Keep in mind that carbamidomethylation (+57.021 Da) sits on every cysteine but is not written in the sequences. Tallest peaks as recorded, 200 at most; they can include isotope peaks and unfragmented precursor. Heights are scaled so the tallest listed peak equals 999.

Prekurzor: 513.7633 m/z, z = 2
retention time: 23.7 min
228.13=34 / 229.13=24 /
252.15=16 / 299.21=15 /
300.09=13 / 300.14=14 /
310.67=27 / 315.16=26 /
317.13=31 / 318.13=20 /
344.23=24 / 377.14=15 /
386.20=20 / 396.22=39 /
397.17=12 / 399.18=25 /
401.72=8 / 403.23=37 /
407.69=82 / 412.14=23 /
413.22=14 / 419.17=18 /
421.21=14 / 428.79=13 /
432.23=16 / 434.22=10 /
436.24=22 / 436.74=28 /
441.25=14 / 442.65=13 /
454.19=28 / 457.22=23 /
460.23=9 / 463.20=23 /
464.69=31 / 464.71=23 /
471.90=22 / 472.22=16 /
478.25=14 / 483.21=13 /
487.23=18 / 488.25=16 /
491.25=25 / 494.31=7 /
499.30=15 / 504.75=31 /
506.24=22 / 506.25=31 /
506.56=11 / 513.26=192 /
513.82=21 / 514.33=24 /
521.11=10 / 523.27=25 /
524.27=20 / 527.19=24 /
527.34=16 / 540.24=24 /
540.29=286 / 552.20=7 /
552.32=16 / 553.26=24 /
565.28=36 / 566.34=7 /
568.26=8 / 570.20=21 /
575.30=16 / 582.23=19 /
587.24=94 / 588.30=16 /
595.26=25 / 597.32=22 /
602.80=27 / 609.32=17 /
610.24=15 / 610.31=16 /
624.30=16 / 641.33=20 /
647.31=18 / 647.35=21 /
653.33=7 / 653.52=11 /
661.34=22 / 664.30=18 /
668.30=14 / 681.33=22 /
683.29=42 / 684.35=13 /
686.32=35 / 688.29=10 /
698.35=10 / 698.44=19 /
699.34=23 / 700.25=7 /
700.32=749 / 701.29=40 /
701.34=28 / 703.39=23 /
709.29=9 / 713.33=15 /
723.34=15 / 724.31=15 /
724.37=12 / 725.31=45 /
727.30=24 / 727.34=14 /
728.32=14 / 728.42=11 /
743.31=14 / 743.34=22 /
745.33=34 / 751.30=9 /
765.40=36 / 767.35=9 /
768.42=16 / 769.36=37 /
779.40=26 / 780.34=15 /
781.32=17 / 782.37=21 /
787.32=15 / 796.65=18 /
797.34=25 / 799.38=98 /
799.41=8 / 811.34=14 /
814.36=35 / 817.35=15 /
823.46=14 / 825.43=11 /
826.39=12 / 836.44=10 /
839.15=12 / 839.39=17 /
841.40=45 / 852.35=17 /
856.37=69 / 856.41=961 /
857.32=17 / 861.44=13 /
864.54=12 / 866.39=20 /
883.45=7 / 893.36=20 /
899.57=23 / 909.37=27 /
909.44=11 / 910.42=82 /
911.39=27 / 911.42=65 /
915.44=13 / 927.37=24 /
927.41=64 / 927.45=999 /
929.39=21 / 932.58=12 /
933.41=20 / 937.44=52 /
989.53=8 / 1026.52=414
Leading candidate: VAGVCHRDL - firm, 99%
Modifications: only the fixed ones; Elemental formula: C42H71N15O13S; Calculated mass: 1025.5076 Da; Mass error: +4.3 ppm; Intensity explained: 56%; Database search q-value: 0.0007; Measured neutral mass: 1025.512 Da; Termini: one end was not made by the enzyme; Stretches of unproven order: R7-L9
Explained peaks:
403.23	y3+
540.29	y4+
700.32	y5+
799.38	y6+
856.41	y7+
927.45	y8+
228.13	b3+
487.23	b5+
624.30	b6+
386.20	y3-NH3+
523.27	y4-NH3+
683.29	y5-NH3+
782.37	y6-NH3+
839.39	y7-NH3+
909.44	y8-H2O+
910.42	y8-NH3+
504.75	p-H2O++
1026.52	p+
317.13	GVC internal
911.42	y8-NH3+ isotope

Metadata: Material from Arabidopsis thaliana was analysed. The protein sample was treated with chymotrypsin for digestion.